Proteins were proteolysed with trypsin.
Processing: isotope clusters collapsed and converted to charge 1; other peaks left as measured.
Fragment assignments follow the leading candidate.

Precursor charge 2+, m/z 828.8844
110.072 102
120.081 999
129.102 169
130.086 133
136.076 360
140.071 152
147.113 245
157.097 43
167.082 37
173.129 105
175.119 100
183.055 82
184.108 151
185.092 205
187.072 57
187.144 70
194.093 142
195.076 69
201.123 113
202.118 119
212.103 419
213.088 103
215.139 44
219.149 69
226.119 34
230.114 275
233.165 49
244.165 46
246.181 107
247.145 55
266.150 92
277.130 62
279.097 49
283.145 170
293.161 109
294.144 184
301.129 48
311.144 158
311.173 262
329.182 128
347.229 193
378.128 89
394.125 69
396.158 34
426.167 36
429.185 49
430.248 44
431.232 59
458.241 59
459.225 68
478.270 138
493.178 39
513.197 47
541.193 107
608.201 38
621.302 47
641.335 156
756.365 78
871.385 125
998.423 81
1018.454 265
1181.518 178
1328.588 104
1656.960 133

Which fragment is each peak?
| m/z | ion |
|---|---|
| 120.081 | immonium F |
| 129.102 | y1-H2O |
| 130.086 | y1-NH3 |
| 136.076 | immonium Y |
| 147.113 | y1 |
| 173.129 | int. TV-CO |
| 201.123 | int. TV |
| 202.118 | a2 |
| 212.103 | b2-H2O |
| 213.088 | b2-NH3 |
| 219.149 | int. VF-CO |
| 230.114 | b2 |
| 246.181 | y2 |
| 247.145 | int. VF |
| 279.097 | int. DY |
| 311.173 | b3-H2O |
| 329.182 | b3 |
| 347.229 | y3 |
| 378.128 | int. FDD |
| 394.125 | int. DDY |
| 396.158 | int. YMT |
| 426.167 | int. YFD |
| 458.241 | b4-H2O |
| 459.225 | b4-NH3 |
| 478.270 | y4 |
| 541.193 | int. YFDD |
| 621.302 | b5-H2O |
| 641.335 | y5 |
| 756.365 | y6 |
| 871.385 | y7 |
| 998.423 | b8-H2O |
| 1018.454 | y8 |
| 1181.518 | y9 |
| 1328.588 | y10 |

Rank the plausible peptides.
QTVFYFDDYMTVK
Confidence: confident, 99%

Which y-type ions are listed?
y1, y2, y3, y4, y5, y6, y7, y8, y9 and y10.

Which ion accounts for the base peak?
You are looking at immonium F at m/z 120.081, which corresponds to the immonium ion of phenylalanine.